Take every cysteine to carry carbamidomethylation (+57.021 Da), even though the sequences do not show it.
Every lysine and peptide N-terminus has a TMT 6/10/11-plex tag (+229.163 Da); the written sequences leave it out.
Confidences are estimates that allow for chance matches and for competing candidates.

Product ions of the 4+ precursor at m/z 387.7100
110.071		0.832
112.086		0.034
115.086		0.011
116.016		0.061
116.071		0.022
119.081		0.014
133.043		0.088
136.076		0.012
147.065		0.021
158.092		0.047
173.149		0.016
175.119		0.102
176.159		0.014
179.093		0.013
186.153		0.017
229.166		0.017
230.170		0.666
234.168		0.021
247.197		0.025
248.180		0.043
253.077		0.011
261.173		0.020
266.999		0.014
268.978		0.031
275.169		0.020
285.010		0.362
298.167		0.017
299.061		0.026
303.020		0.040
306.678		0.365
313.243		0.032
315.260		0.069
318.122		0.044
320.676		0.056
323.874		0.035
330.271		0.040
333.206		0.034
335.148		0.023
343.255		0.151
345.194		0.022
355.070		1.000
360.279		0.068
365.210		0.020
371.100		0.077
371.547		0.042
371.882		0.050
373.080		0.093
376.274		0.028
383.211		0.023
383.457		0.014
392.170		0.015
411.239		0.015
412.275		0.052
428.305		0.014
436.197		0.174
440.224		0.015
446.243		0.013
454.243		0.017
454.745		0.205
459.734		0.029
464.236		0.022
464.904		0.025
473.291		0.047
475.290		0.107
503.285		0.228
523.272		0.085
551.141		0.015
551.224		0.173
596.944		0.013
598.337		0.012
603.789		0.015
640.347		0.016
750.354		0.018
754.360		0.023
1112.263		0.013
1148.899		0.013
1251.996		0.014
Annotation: 175.119 is y1 +R, 335.148 is y2 +C, 436.197 is y3 +T, 551.224 is y4 +D, 454.745 is y5^2+ +K, 523.272 is y6^2+ +H, 343.255 is b1 +L, 503.285 is b2 +C, 640.347 is b3 +H, 320.676 is b3^2+, 333.206 is b4^3+ +K, 371.547 is b5^3+ +D, 158.092 is y1-NH3, 318.122 is y2-NH3, 598.337 is b6-H2O^2+, 315.260 is a1, 475.290 is a2, 383.211 is precursor-H2O^4+, 383.457 is precursor-NH3^4+, 110.071 is immonium H, 112.086 is immonium R-NH3, 133.043 is immonium C(cam), 230.170 is whole tag, 371.882 is b5^3+ iso1
Peptide candidates: {"LCHKDTCR": 0.99}
Modified residues: only the fixed ones | Chemical formula: C58[13C]8H112N18[15N]2O18S2 | Explained intensity: 52% | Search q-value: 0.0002 | Organism: Bos taurus | Observed mass: 1546.811 Da | Residues the ladder does not order: none

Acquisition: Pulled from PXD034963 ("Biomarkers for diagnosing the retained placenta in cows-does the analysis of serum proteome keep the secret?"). Source species: Bos taurus. Recorded for this sample: material: serum; time: 12-24 h after calving; mixed groups: retained placenta and physiologic puerperium samples plus pooled internal standard. Digest: trypsin. The spectra were recorded on Q Exactive.